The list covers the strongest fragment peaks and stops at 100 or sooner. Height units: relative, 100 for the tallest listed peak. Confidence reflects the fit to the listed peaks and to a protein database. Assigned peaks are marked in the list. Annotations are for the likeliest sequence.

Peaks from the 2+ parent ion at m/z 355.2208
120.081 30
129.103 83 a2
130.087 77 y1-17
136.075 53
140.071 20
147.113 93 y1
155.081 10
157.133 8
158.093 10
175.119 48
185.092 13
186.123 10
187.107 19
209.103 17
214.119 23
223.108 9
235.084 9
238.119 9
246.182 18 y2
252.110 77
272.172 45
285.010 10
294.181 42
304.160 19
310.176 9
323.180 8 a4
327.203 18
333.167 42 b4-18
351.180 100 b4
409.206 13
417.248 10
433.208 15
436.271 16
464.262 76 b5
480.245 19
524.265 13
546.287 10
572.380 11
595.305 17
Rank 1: GVHGLVK
Certainty: 0.70
Neutral mass: 708.427 Da

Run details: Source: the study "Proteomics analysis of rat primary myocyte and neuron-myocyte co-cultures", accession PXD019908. Source species: Rattus norvegicus. Cell lysates run briefly into SDS-PAGE, in-gel reduction, alkylation and trypsin digestion; nanoLC on 50 cm C18 column with 2 h gradient, Q Exactive label-free DDA. Sample details: material: neonatal cardiomyocyte and sympathetic neuron co-culture cells; treatment: co-culture with sympathetic stellate neurons. The peptides come from proteins digested with trypsin. Acquisition instrument: Q Exactive.